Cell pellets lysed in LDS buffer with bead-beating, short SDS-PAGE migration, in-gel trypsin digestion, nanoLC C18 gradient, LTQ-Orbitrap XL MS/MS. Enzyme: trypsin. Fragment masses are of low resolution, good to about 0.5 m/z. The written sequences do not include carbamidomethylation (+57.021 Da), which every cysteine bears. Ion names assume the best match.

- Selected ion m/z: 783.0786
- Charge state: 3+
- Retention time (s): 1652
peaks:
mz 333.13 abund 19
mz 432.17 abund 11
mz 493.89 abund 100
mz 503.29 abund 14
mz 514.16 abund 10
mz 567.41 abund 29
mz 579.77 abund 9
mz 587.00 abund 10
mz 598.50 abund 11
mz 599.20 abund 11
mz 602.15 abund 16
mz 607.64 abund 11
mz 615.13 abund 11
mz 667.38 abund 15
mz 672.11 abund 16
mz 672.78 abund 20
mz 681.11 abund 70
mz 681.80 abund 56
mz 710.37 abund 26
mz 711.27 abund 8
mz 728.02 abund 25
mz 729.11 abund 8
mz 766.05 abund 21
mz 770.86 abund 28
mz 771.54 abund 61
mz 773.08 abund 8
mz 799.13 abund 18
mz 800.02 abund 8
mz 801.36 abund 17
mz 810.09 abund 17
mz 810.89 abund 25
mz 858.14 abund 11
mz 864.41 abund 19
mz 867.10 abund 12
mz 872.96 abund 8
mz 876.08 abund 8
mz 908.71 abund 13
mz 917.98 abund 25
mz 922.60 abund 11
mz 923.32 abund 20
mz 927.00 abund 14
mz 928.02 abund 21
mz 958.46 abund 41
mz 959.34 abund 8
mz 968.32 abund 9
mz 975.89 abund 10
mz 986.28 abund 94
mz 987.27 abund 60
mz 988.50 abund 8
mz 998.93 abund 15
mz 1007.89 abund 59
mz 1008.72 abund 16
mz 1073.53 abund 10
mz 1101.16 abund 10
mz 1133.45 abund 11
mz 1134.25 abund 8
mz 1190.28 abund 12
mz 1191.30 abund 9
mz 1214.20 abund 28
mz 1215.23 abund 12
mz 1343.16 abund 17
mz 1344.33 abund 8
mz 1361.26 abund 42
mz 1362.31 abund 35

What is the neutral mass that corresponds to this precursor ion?
The calculation (m/z − 1.00728) × 3 returns 2346.214 Da.

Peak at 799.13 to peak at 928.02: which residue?
The step is 128.89; glutamate (E) has residue mass 129.04 and matches it.

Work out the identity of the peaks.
[(602.15, "y6"), (986.28, "y9"), (493.89, "y9++"), (1133.45, "y10"), (1190.28, "y11"), (710.37, "y13++"), (810.09, "y15++"), (867.10, "y16++"), (615.13, "b6"), (728.02, "b7"), (799.13, "b8"), (928.02, "b9"), (1214.20, "b12"), (607.64, "b12++"), (1361.26, "b13"), (681.11, "b13++"), (872.96, "b16++"), (922.60, "b17++"), (958.46, "b18++"), (1007.89, "b19++"), (1101.16, "b21++"), (598.50, "b12-H2O++"), (672.11, "b13-H2O++"), (729.11, "b7 isotope"), (800.02, "b8 isotope"), (987.27, "y9 isotope"), (1134.25, "y10 isotope"), (1191.30, "y11 isotope"), (1215.23, "b12 isotope"), (1362.31, "b13 isotope")]

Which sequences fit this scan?
IAESLTLAEQTGFPTWVAVDAK
P(correct): 99%
Close rivals: none